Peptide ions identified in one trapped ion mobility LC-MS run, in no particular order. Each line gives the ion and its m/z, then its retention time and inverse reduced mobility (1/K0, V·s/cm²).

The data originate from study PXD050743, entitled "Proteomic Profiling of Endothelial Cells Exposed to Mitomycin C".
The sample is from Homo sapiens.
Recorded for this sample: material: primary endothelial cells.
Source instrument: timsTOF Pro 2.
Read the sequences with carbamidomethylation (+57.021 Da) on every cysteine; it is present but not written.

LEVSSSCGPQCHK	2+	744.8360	8.7	0.997
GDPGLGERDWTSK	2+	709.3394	15.4	0.981
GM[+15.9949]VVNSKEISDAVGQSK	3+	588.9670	22.2	0.880
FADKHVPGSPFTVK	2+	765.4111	20.1	1.015
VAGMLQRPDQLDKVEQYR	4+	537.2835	26.6	0.841
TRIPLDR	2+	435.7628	11.6	0.772
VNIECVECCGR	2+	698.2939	17.6	0.951
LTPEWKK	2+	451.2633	10.9	0.799
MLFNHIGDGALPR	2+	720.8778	34.5	1.006
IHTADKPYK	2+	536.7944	5.9	0.860
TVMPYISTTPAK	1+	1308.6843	28.6	1.551
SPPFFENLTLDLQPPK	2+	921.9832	59.3	1.112
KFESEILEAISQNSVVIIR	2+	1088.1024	58.1	1.259
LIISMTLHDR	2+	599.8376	31.1	0.940
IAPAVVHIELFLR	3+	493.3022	54.0	0.764
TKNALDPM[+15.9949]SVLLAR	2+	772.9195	33.5	1.039
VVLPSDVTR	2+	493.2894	12.9	0.830
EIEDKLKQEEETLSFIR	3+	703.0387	42.0	0.932
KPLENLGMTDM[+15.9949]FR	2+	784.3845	27.6	1.018
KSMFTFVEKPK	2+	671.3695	21.2	0.986
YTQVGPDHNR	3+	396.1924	6.6	0.703
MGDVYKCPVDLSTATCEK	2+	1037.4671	26.4	1.159
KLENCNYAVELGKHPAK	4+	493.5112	13.2	0.802
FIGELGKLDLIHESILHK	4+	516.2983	48.2	0.779
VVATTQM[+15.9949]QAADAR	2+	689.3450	7.8	0.955
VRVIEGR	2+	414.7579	7.8	0.771
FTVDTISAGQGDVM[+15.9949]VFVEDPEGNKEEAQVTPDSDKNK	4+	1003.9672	42.2	1.136
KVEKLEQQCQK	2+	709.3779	5.8	0.991
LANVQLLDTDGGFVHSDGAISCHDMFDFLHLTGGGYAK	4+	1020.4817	59.1	1.086
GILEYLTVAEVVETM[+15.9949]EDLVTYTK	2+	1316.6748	63.3	1.361
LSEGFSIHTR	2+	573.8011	17.5	0.921
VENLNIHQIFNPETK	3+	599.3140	37.0	0.799
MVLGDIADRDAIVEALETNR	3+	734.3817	53.0	0.980
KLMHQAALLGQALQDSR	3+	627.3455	27.0	0.905
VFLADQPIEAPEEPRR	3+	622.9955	30.3	0.894
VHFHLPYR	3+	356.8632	19.9	0.712
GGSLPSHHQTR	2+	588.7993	5.3	0.889
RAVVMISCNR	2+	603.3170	13.1	0.901
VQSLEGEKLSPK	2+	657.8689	13.1	0.987
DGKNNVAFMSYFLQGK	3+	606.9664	51.7	0.869
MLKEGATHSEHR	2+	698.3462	5.4	1.000
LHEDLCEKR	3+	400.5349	7.1	0.722
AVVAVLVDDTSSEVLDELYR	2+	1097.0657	61.1	1.276
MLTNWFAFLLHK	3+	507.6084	61.5	0.792
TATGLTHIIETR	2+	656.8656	23.2	0.986
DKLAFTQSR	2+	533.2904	12.3	0.865
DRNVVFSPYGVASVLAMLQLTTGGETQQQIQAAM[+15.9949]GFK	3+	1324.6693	63.6	1.169
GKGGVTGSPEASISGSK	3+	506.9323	9.8	0.758
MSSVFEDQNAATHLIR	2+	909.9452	33.2	1.129
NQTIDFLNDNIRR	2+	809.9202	31.3	1.067
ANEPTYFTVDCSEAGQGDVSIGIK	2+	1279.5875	42.6	1.271
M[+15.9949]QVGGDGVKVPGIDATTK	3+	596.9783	23.5	0.821
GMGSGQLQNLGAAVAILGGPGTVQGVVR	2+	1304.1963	58.5	1.378
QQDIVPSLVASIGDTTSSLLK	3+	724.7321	61.9	1.037
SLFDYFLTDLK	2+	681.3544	61.8	0.977
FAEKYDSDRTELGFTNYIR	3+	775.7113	34.5	0.944
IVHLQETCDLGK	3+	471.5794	17.3	0.772
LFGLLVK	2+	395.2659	44.6	0.744